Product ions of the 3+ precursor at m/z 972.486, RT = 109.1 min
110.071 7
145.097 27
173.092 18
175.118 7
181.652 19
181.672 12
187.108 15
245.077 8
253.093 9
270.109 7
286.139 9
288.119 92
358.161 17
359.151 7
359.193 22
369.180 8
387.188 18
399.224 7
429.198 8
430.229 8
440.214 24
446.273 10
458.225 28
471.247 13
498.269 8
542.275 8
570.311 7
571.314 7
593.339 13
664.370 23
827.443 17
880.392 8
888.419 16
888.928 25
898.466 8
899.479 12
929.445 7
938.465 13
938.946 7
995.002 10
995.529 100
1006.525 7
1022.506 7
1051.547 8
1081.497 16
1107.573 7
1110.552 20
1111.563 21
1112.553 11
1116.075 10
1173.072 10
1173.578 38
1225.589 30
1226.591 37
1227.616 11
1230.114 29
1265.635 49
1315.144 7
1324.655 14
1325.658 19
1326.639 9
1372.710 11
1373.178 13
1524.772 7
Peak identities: 175.12 = y1, 446.27 = y4, 593.34 = y5, 664.37 = y6, 827.44 = y7, 898.47 = y8, 995.53 = y9, 498.27 = y9²⁺, 1110.55 = y10, 1225.59 = y11, 1324.66 = y12, 888.42 = y16²⁺, 1173.07 = y21²⁺, 173.09 = b2, 288.12 = b3, 387.19 = b4, 458.23 = b5, 571.31 = b6, 929.45 = y17-NH3²⁺, 270.11 = b3-H2O, 369.18 = b4-H2O, 440.21 = b5-H2O, 1226.59 = b23-H2O²⁺, 145.10 = a2, 359.19 = a4, 430.23 = a5, 245.08 = int DE, 253.09 = int HD, 286.14 = int ADV, 358.16 = int IDE, 399.22 = int DVAI, 429.20 = int AIDE, 471.25 = int IDEI, 110.07 = imm. H, 888.93 = y16²⁺+i, 1111.56 = y10+i, 1325.66 = y12+i
Best hit: TADVAIDEIIVHDAQVDDPAYAFALSR
Match probability: 0.99
PTMs: none
Formula: C129H199N33O44
Theoretical neutral mass: 2914.4349 Da
Matched intensity: 67%
Bond coverage: 16 of 26
From protein: 2-oxoglutarate oxidoreductase subunit KorB (korB, O53181)
Protein positions: 290-316
Order taken from the database: T1-A2, D7-V11, H12-Q15, A24-S26

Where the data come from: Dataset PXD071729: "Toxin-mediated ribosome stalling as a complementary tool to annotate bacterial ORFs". Species: Mycobacterium tuberculosis H37Rv. The protein sample was treated with trypsin for digestion. Instrument: Orbitrap Eclipse.